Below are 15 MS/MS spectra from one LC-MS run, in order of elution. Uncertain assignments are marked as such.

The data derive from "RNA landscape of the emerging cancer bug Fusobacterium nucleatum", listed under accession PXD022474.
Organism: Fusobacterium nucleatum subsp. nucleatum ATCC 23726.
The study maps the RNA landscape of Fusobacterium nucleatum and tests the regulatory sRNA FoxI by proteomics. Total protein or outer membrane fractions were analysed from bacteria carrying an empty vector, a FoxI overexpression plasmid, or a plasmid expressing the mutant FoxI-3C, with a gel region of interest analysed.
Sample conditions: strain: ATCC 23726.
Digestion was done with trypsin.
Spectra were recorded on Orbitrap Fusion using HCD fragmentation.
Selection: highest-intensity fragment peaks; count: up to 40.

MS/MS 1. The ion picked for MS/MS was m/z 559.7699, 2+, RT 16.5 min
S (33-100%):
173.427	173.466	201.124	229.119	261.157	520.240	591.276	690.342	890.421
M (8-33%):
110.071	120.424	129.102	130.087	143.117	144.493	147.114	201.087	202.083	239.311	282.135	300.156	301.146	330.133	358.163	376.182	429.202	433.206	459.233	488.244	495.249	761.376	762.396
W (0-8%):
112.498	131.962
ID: VEEAVASGN[Deamidated]NK
Probability correct: 90%
Could also be: VEEAVASGNN[Deamidated]K - 10%
The peaks do not settle the modification site.
Precursor error: +0.1 ppm
Peak annotations, taking the likeliest candidate:
- b2, 229.119
- a2, 201.124
- y2, 261.157
- y6, 591.276
- y5, 520.240
- y9, 890.421
- y7, 690.342
- y1-H2O, 129.102
- y8, 761.376
- b3, 358.163
- y4, 433.206
- int. EEA, 330.133
- y3, 376.182
- int. EA, 201.087
- int. EAV, 300.156
- y1, 147.114
- b4, 429.202
- y1-NH3, 130.087

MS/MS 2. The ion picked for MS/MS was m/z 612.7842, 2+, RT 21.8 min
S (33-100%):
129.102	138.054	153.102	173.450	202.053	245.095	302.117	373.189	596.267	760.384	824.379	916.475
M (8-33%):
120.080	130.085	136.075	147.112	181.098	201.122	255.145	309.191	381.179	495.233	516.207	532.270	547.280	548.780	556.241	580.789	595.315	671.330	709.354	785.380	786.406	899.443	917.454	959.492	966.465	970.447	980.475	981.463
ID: [Acetyl]-AMGVDITNM[Oxidation]SK
Probability correct: 90%
Could also be: nothing close
Precursor error: +1.0 ppm
Peak annotations:
- y1-H2O, 129.102
- b3, 302.117
- b2, 245.095
- y9-CH4SO, 916.475
- y5, 596.267
- y7, 824.379
- y7-CH4SO, 760.384
- y1, 147.112
- b5, 516.207
- y5-CH4SO, 532.270
- y9, 980.475
- y6, 709.354
- y1-NH3, 130.085
- y3, 381.179

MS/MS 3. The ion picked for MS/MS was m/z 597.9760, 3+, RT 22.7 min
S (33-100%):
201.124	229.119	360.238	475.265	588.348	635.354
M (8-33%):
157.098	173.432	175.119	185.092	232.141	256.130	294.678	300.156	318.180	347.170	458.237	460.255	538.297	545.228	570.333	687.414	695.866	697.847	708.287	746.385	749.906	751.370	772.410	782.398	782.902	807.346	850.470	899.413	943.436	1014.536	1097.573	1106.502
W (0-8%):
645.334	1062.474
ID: DIATTKM[Oxidation]ELHPYTVR as its M+1 isotope
Probability correct: 99%
Could also be: nothing close
Peak annotations:
- a2, 201.124
- y5, 635.354
- b2, 229.119
- y6, 772.410
- b3, 300.156
- y9-CH4SO, 1097.573
- y11++, 695.866
- y5++, 318.180
- y4, 538.297
- y8, 1014.536
- y12++, 746.385
- y1, 175.119
- y10++, 645.334

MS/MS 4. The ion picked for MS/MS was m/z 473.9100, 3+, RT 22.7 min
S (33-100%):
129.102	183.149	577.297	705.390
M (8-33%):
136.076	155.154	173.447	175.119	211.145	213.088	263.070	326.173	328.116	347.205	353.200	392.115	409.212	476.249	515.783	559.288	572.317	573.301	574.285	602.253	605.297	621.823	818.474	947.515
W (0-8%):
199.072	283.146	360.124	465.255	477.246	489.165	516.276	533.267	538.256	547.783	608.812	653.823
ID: [Delta:H(2)C(2)]-IADM[Oxidation]EIKTETAR
Probability correct: 75%
Could also be: nothing close
Peak annotations:
- y5, 577.297
- y6, 705.390
- a2, 183.149
- b3, 326.173
- y4, 476.249
- y1, 175.119
- b2, 211.145
- y3, 347.205
- y7, 818.474
- int. DM[Oxidation]E, 392.115
- b5, 602.253
- y8, 947.515
- y10++, 605.297
- b4-CH4SO, 409.212
- y9-CH4SO++, 515.783
- int. DM[Oxidation], 263.070
- y5-H2O, 559.288
- y6++, 353.200
- y9++, 547.783
- y8-H2O++, 465.255
- b5-CH4SO, 538.256

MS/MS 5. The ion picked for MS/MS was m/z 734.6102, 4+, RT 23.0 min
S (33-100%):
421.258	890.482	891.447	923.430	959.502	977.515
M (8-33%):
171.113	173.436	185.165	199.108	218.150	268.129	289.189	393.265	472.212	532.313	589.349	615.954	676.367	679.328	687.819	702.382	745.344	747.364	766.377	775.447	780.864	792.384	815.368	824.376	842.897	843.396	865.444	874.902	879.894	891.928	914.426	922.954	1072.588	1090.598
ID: VLAHPASVDSIPTSAN[Deamidated]QEDHVSM[Oxidation]GSVAAK
Probability correct: 95%
Could also be: nothing close
Precursor error: +3.0 ppm
Peak annotations:
- b10, 977.515
- b10-H2O, 959.502
- y18++, 923.430
- b4, 421.258
- b9, 890.482
- y16++, 824.376
- b11-H2O, 1072.588
- b11, 1090.598
- y8, 766.377
- y17++, 874.902
- y18+++, 615.954
- y14++, 745.344
- int. VA, 171.113
- y3, 289.189
- int. PT, 199.108
- b7, 676.367
- y2, 218.150
- y8-CH4SO, 702.382
- b8, 775.447
- y17-CH4SO++ 13C, 843.396
- y15++, 780.864
- y18-H2O++, 914.426
- a4, 393.265
- a2, 185.165
- b6, 589.349
- y9, 865.444
- y17-CH4SO++, 842.897
- y6, 532.313
- y13++, 687.819
- y16-H2O++, 815.368

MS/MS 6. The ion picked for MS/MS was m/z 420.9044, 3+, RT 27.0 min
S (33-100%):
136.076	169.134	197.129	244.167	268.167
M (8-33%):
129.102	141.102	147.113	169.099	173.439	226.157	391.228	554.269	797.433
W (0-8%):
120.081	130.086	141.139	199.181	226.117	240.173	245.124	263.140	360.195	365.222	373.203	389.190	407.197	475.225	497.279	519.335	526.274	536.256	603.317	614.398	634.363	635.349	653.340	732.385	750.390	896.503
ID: [Delta:H(2)C(2)]-AVAPVYDKFPK
Probability correct: 85%
Could also be: nothing close
Precursor error: -0.0 ppm
Peak annotations:
- a2, 169.134
- b3, 268.167
- b2, 197.129
- imm. Y, 136.076
- y2, 244.167
- y1-H2O, 129.102
- int. YDKF, 554.269
- y6, 797.433
- y2-H2O, 226.157
- int. AP, 169.099
- y1, 147.113
- int. AP-CO, 141.102
- b4, 365.222
- y5, 634.363
- y7, 896.503
- int. YDK, 407.197
- y8++, 497.279
- y4, 519.335
- y1-NH3, 130.086
- int. PVYD, 475.225
- imm. F, 120.081
- a3, 240.173
- int. PVYDKF, 750.390
- int. PVY, 360.195
- int. PVYDK, 603.317
- int. VY, 263.140

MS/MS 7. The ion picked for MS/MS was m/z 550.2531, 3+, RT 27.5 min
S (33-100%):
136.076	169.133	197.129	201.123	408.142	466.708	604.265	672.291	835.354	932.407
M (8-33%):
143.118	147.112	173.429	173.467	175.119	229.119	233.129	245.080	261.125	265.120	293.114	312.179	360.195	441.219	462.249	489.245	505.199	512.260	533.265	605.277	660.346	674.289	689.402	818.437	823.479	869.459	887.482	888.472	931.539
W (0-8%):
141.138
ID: [Delta:H(2)C(2)]-VAYEDIPYC[Carbamidomethyl]AEHR
Probability correct: 90%
Could also be: nothing close
Precursor error: +1.4 ppm
Peak annotations:
- y7, 932.407
- b2, 197.129
- a2, 169.133
- b5, 604.265
- int. YED, 408.142
- int. DI-CO, 201.123
- y5, 672.291
- y6, 835.354
- y7++, 466.708
- imm. Y, 136.076
- y1, 175.119
- y2, 312.179
- y4, 512.260
- int. PY-CO, 233.129
- int. DI, 229.119
- int. YE, 293.114
- b3, 360.195
- int. YE-CO, 265.120
- int. PY, 261.125
- int. ED, 245.080
- y3, 441.219

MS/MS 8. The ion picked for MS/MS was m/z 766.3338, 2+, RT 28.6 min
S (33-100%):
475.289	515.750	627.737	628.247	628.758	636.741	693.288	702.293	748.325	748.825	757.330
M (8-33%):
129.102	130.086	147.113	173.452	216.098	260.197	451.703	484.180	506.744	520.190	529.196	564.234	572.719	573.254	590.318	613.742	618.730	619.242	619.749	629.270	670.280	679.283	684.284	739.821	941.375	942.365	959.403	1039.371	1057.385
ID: EEQDAFALDSQLK + a calcium ion in place of two protons (+37.947 Da) (site open)
Probability correct: 35%
Could also be: nothing close
Peak annotations:
- p-H2O++, 757.330
- y12-NH3++, 693.288
- y4, 475.289
- y10++, 573.254
- y5, 590.318
- y2, 260.197
- y1, 147.113
- y1-H2O, 129.102
- b9, 1057.385
- b9-H2O, 1039.371
- b8, 942.365
- y1-NH3, 130.086

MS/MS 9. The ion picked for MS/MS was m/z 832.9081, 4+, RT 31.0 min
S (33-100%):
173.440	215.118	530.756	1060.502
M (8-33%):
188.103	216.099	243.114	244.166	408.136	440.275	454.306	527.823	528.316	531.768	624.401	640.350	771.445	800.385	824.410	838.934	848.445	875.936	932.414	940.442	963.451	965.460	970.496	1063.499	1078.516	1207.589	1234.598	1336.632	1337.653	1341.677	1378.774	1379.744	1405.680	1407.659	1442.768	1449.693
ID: NTSEFIRPFDEIKVAYEDIPYC[Carbamidomethyl]AEHRK as its M+1 isotope
Probability correct: 90%
Could also be: nothing close
Peak annotations:
- y8, 1060.502
- y8++, 530.756
- y6, 800.385
- y7, 963.451
- b2, 216.099
- b12, 1449.693
- a2, 188.103
- b11, 1336.632
- y3, 440.275
- b14++, 838.934
- b10, 1207.589
- y5, 640.350

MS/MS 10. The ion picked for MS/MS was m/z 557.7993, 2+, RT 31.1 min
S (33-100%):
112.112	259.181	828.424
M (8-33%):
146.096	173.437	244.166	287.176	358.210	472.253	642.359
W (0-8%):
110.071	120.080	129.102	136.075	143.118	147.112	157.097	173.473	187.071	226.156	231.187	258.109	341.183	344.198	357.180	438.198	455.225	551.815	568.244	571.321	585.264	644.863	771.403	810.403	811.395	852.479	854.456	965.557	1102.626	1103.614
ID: [Delta:H(2)C(2)]-FIGEAVNNPK
Probability correct: 75%
Could also be: nothing close
Peak annotations:
- a2, 259.181
- y8, 828.424
- y2, 244.166
- a1, 146.096
- y4, 472.253
- y6, 642.359
- b2, 287.176
- y3, 358.210
- int. GEA, 258.109
- y5, 571.321
- y3-NH3, 341.183
- y8-NH3, 811.395
- y1-H2O, 129.102
- y2-H2O, 226.156
- y1, 147.112
- imm. F, 120.080
- int. GEAV, 357.180
- y7, 771.403
- b3, 344.198
- int. GE, 187.071

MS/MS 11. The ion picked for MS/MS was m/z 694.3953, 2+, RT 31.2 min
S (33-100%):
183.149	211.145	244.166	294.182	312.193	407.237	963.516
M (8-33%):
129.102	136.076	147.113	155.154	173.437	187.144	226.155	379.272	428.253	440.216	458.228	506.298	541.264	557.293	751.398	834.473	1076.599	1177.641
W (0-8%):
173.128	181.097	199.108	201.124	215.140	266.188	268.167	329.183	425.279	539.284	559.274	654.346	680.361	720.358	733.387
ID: [Delta:H(2)C(2)]-IATIEGSAIVYPK
Probability correct: 85%
Could also be: nothing close
Precursor error: +0.1 ppm
Peak annotations:
- b2, 211.145
- a2, 183.149
- b3, 312.193
- y2, 244.166
- b3-H2O, 294.182
- y9, 963.516
- y8, 834.473
- y11, 1177.641
- y4, 506.298
- b8-H2O, 751.398
- int. TI-CO, 187.144
- y10, 1076.599
- y1, 147.113
- y2-H2O, 226.155
- y1-H2O, 129.102
- imm. Y, 136.076
- b7-H2O, 680.361
- int. GSAI, 329.183
- int. TI, 215.140
- b4, 425.279

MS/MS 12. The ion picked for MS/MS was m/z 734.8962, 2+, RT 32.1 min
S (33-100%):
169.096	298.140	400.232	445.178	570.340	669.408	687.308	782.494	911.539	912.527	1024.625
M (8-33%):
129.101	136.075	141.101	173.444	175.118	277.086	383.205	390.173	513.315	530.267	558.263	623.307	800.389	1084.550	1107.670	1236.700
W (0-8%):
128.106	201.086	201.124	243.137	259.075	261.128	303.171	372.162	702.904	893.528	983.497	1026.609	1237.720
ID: [Delta:H(2)C(2)]-AAEM[Oxidation]LELVGIPGAR
Probability correct: 90%
Could also be: nothing close
Precursor error: +1.6 ppm
Peak annotations:
- b4, 445.178
- y4, 400.232
- y6, 570.340
- y9, 911.539
- y8, 782.494
- b3, 298.140
- y7, 669.408
- b6, 687.308
- b2, 169.096
- y10, 1024.625
- b5, 558.263
- y4-NH3, 383.205
- a2, 141.101
- int. EM[Oxidation]L, 390.173
- y1, 175.118
- int. EM[Oxidation], 277.086
- b6-CH4SO, 623.307
- b7, 800.389
- a5, 530.267
- y5, 513.315
- y12-CH4SO, 1236.700
- int. LE, 243.137
- int. AE, 201.086
- y9-H2O, 893.528
- int. M[Oxidation]L, 261.128
- int. EM[Oxidation]-H2O, 259.075
- p-CH4SO++, 702.904
- int. EM[Oxidation]L-H2O, 372.162

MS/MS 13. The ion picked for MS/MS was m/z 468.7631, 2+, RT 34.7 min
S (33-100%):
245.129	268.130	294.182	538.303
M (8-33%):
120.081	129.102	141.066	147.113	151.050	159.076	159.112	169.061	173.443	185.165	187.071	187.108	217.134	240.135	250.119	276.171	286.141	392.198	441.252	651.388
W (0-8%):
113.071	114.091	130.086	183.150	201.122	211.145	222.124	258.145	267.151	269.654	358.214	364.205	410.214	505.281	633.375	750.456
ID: [Acetyl]-GSVIPFFK
Probability correct: 85%
Could also be: nothing close
Precursor error: -0.0 ppm
Peak annotations:
- y4, 538.303
- y2, 294.182
- int. PF, 245.129
- b3-H2O, 268.130
- b2, 187.071
- a2, 159.076
- int. PF-CO, 217.134
- b2-H2O, 169.061
- y5, 651.388
- int. PFF, 392.198
- y3, 441.252
- int. SV-CO, 159.112
- y1, 147.113
- y1-H2O, 129.102
- imm. F, 120.081
- y2-H2O, 276.171
- b3, 286.141
- int. SV, 187.108
- int. IP, 211.145
- y1-NH3, 130.086
- y6, 750.456
- int. IPF, 358.214
- a3, 258.145
- y4++, 269.654
- int. IP-CO, 183.150
- int. IPFF, 505.281

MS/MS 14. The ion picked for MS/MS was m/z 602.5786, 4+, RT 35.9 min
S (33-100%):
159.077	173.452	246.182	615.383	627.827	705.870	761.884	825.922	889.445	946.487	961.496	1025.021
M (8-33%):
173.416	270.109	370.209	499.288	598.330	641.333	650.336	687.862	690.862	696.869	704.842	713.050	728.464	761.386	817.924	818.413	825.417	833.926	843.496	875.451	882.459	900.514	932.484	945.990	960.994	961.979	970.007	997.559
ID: unknown

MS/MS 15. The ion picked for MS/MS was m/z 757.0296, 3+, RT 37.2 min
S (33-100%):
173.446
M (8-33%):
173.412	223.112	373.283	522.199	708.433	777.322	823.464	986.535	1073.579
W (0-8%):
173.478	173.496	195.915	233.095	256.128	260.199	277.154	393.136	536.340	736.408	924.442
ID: YNDEPSAFSALSYDTAYLLK as its M+1 isotope
Probability correct: 90%
Could also be: nothing close
Peak annotations:
- y9, 1073.579
- y7, 823.464
- b7, 777.322
- y8, 986.535
- y3, 373.283
- y6, 708.433
- b3, 393.136
- y2, 260.199
- y4, 536.340